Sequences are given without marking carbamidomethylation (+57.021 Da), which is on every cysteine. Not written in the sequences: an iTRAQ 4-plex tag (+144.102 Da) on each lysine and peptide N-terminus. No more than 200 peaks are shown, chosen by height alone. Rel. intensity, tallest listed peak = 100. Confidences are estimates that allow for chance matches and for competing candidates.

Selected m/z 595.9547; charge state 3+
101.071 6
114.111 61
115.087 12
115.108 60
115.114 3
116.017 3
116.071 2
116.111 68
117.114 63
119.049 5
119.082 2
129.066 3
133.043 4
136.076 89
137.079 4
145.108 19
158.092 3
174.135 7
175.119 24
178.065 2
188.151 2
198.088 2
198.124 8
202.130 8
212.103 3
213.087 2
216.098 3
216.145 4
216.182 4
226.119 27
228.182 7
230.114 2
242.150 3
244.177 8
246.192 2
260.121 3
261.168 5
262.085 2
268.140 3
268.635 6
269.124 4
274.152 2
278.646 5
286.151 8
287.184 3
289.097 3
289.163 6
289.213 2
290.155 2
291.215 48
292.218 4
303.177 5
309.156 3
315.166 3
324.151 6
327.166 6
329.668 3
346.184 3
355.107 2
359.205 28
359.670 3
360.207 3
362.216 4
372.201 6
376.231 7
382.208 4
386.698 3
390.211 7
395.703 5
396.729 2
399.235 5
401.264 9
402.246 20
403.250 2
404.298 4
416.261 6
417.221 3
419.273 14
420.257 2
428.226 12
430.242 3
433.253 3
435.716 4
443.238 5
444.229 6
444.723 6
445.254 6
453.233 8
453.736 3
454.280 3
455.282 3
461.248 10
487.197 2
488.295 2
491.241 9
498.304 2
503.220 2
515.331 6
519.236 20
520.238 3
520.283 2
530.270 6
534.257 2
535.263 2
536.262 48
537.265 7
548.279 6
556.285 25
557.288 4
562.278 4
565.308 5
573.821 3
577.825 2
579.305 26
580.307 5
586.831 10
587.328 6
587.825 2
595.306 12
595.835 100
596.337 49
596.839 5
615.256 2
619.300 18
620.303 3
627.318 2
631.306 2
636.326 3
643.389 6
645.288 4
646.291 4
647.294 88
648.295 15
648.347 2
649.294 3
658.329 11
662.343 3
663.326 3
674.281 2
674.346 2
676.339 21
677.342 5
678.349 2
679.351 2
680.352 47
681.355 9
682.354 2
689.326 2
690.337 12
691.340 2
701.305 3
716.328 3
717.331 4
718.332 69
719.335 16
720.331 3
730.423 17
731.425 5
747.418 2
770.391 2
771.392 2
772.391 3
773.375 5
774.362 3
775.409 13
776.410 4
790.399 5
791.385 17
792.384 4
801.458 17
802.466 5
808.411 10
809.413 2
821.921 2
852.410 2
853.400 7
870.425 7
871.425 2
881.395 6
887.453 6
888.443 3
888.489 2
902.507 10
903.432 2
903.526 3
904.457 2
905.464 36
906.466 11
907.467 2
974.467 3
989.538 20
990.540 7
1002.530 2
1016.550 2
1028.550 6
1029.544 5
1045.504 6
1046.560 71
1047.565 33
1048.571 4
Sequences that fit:
1. VDCQAYPQTCQK: 0.99
Modifications: only the fixed ones
Calculated mass: 1784.8429 Da
Precursor mass error: -0.4 ppm
Intensity explained: 54%
Bond coverage: 11 of 11
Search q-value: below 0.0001
Source protein: DnaJ homolog subfamily C member 10 (Dnajc10, Q9DC23)
Location: 726-737
Species: Mus musculus
Peak annotations:
291.215,y1
419.273,y2
579.305,y3
290.155,y3^2
680.352,y4
808.411,y5
905.464,y6
453.233,y6^2
244.177,b1
359.205,b2
519.236,b3
647.294,b4
718.332,b5
881.395,b6
401.264,y2-H2O
402.246,y2-NH3
562.278,y3-NH3
662.343,y4-H2O
663.326,y4-NH3
790.399,y5-H2O
791.385,y5-NH3
395.703,y5-H2O^2
887.453,y6-H2O
888.443,y6-NH3
444.229,y6-H2O^2
444.723,y6-NH3^2
701.305,b5-NH3
216.182,a1
491.241,a3
619.300,a4
690.337,a5
853.400,a6
198.124,int PQ-CO
212.103,int QT-H2O
226.119,int PQ
230.114,int QT
262.085,int TC
289.097,int CQ
309.156,int PQT-H2O
327.166,int PQT
487.197,int PQTC
615.256,int PQTCQ
101.071,Imm-Q
133.043,Imm-C(cam)
136.076,Imm-Y
145.108,intact tag
114.111,reporter
115.108,reporter
115.114,reporter
116.111,reporter
117.114,reporter
137.079,Imm-Y M+1
292.218,y1 M+1
360.207,b2 M+1
403.250,y2-NH3 M+1
453.736,y6^2 M+1
520.238,b3 M+1
580.307,y3 M+1
620.303,a4 M+1
648.295,b4 M+1
649.294,b4 M+2
681.355,y4 M+1
682.354,y4 M+2
691.340,a5 M+1
719.335,b5 M+1
792.384,y5-NH3 M+1
809.413,y5 M+1
906.466,y6 M+1
907.467,y6 M+2

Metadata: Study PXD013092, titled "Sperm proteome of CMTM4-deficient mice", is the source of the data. The sample is from Mus musculus. Recorded for this sample: material: sperm; itraq mix: Cmtm4 knockout and wild type. The protease here was trypsin. The instrument used was Q Exactive.